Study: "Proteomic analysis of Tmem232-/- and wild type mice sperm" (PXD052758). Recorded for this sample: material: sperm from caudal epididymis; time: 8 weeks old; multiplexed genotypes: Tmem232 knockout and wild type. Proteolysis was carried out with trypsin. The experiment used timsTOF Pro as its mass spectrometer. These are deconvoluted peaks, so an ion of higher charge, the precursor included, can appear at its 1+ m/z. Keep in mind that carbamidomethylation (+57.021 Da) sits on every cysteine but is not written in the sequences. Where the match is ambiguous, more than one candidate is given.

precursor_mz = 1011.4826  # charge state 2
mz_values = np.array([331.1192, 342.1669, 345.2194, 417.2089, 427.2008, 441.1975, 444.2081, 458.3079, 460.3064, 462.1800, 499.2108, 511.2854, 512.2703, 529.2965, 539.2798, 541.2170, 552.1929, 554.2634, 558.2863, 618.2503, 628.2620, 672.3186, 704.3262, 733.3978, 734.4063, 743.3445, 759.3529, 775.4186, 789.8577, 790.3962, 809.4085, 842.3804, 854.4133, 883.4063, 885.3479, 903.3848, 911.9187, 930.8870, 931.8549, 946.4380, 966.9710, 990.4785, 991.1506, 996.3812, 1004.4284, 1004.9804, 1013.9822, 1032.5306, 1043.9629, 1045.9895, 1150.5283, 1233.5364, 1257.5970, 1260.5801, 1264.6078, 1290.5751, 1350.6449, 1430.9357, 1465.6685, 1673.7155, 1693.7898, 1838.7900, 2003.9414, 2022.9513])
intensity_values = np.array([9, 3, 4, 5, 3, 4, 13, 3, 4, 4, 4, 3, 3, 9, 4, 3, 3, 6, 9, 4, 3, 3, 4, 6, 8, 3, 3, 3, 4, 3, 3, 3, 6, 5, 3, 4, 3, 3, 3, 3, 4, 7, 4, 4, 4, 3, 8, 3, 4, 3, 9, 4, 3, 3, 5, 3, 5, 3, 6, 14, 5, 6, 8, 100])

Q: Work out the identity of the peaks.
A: 345.2194 y3, 458.3079 y4, 733.3978 y7, 1150.5283 y10, 1350.6449 y12, 1465.6685 y13, 1693.7898 y15, 444.2081 b5, 672.3186 b7, 759.3529 b8, 946.4380 y18-NH3 2+, 539.2798 b6-H2O, 854.4133 b9-H2O

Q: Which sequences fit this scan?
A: ISGADIN(+0.98)SICQESGMLAVR (high)

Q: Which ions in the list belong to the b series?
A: b5, b7 and b8.

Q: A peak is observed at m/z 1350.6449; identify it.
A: At m/z 1350.6449: y12, corresponding to the last 12 residues (SICQESGMLAVR), charge 1+.

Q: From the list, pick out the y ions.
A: y3, y4, y7, y10, y12, y13 and y15.

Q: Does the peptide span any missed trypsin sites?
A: Missed cleavages: none.